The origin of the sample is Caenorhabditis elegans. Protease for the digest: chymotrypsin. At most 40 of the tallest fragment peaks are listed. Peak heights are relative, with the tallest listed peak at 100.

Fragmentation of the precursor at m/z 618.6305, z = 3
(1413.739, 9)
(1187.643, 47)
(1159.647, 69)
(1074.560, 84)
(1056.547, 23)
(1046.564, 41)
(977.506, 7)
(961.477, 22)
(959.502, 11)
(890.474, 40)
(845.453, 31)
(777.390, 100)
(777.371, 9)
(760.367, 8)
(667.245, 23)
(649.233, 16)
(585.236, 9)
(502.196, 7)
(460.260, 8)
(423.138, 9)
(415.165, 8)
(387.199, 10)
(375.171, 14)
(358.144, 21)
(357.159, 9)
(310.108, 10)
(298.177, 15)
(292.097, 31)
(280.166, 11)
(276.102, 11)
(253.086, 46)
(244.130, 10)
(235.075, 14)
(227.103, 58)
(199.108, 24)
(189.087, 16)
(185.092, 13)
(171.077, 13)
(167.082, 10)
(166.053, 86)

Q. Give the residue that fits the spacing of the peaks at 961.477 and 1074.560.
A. The spacing of 113.083 matches leucine or isoleucine (L/I), whose residue mass is 113.084.

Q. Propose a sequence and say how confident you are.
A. RTEKFDPSLIPEMGSM(ox)
Match confidence: 99%

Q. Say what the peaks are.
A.
| m/z | ion |
|---|---|
| 166.053 | y1 |
| 253.086 | y2 |
| 310.108 | y3 |
| 667.245 | y6 |
| 387.199 | b3 |
| 777.390 | b6 |
| 961.477 | b8 |
| 1074.560 | b9 |
| 1187.643 | b10 |
| 1413.739 | b12 |
| 189.087 | y2-CH4SO |
| 235.075 | y2-H2O |
| 292.097 | y3-H2O |
| 423.138 | y4-H2O |
| 649.233 | y6-H2O |
| 760.367 | b6-NH3 |
| 1056.547 | b9-H2O |
| 1046.564 | a9 |
| 1159.647 | a10 |
| 167.082 | internal PS-H2O |
| 185.092 | internal PS |
| 199.108 | internal PE-CO |
| 227.103 | internal PE |
| 276.102 | internal MGS |
| 280.166 | internal PSL-H2O |
| 298.177 | internal PSL |
| 358.144 | internal PEM |
| 415.165 | internal PEMG |
| 502.196 | internal PEMGS |